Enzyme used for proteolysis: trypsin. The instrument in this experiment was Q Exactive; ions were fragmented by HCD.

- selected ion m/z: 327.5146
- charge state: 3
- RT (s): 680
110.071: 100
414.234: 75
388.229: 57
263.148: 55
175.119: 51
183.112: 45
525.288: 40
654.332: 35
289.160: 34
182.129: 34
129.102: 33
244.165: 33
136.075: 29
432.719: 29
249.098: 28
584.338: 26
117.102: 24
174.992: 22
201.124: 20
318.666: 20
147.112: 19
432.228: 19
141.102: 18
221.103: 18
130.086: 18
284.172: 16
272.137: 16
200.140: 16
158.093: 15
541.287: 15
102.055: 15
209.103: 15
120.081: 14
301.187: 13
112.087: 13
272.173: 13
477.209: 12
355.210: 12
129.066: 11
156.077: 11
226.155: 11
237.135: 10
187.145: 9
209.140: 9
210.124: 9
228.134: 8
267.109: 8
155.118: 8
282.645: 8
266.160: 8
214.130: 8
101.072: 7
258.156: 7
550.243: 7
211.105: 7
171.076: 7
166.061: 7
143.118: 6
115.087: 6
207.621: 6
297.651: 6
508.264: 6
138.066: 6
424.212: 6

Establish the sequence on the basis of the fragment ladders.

The precursor appears at m/z 327.5146 with charge 3+; its neutral mass is 979.522 Da.

Reading the y ions from the C-terminus, with water plus a proton (19.018) as the start:
y1 175.119: +156.101 = R
y2 289.160: +114.041 = N
y3 388.229: +99.069 = V
y4 525.288: +137.059 = H
y5 654.332: +129.044 = E
MH+ - last y ion: 326.20 = an unresolved gap

From these steps alone: <gap 326.20>EHVNR.

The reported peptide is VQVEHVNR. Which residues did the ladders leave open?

VQV weighs 326.195, for the gap of 326.20.
Whole peptide: calculated 979.520 Da, measured 979.522.

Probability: 99%
Identified fragments: 101.072 -> imm Q, 102.055 -> imm E, 110.071 -> imm H, 112.087 -> imm R-NH3, 158.093 -> y1-NH3, 175.119 -> y1, 200.140 -> a2, 209.140 -> internal HV-CO, 210.124 -> b2-H2O, 211.105 -> b2-NH3, 228.134 -> b2, 237.135 -> internal HV, 249.098 -> internal EH-H2O, 263.148 -> y4 2+, 267.109 -> internal EH, 272.137 -> y2-NH3, 289.160 -> y2, 318.666 -> y5-H2O 2+, 388.229 -> y3, 432.228 -> y7-H2O 2+, 432.719 -> y7-NH3 2+, 508.264 -> y4-NH3, 525.288 -> y4, 654.332 -> y5